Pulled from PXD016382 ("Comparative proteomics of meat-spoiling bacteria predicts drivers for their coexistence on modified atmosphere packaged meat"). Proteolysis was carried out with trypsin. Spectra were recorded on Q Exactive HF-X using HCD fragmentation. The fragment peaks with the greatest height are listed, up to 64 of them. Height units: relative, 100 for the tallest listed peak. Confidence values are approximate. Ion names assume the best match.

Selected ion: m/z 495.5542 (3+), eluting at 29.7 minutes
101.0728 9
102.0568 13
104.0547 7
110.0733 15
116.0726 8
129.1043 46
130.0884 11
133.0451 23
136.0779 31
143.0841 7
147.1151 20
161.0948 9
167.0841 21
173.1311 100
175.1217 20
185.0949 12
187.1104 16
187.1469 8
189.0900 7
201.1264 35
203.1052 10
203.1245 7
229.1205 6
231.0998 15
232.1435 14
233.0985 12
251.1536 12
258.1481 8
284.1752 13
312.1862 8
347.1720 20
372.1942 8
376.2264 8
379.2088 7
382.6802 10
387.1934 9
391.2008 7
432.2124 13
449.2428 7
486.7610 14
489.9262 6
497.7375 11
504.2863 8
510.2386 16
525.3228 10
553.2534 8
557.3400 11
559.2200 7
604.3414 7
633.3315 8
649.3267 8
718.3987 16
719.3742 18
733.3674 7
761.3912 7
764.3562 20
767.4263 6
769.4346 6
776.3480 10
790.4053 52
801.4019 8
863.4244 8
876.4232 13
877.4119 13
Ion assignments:
175.1217: y_1
312.1862: y_2
449.2428: y_3
649.3267: y_5
764.3562: y_6
382.6802: y_6^2
863.4244: y_7
432.2124: y_7^2
497.7375: y_8^2
553.2534: y_9-H2O^2
102.0568: a_1
233.0985: a_2
104.0547: immonium M
110.0733: immonium H
Interpretation: EMTEMVN[Deamidated]AEHHR [0.90]
Chemical formula: C59H93N19O22S2
Calculated mass: 1483.6184 Da
Share of listed intensity explained: 18%
Bond coverage: 7 of 11
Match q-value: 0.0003
Precursor neutral mass: 1483.641 Da
Residues whose order the peaks leave open: E1-E4, A8-E9